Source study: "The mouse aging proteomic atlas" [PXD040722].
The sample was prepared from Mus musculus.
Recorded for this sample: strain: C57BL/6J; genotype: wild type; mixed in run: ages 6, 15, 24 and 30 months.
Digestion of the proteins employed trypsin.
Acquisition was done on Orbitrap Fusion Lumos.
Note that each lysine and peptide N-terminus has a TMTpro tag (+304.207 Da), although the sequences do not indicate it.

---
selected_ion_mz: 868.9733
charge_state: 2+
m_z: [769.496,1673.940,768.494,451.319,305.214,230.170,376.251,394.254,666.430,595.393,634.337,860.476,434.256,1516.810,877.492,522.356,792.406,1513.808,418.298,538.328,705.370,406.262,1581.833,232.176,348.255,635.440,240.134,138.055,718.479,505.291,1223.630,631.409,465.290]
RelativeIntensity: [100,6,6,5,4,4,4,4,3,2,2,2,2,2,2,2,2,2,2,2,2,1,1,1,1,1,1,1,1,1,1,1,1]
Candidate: EAEASYM(ox)LAK, probability 90%
Chemical formula: C64[13C]14H127N13[15N]4O24S
Theoretical neutral mass: 1735.9312 Da
Error: +0.5 ppm
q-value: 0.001
Protein match: Protein O-mannosyl-transferase TMTC3 (Tmtc3, Q8BRH0)
Protein positions: 503-512
Precursor neutral mass: 1735.932 Da
Residues the ladder does not order: Y6-M7
What each peak is: [(305.214, "tag ion"), (406.262, "a1"), (434.256, "b1"), (451.319, "y1"), (505.291, "b2"), (522.356, "y2"), (634.337, "b3"), (635.440, "y3"), (705.370, "b4"), (718.479, "y4-CH4SO"), (792.406, "b5")]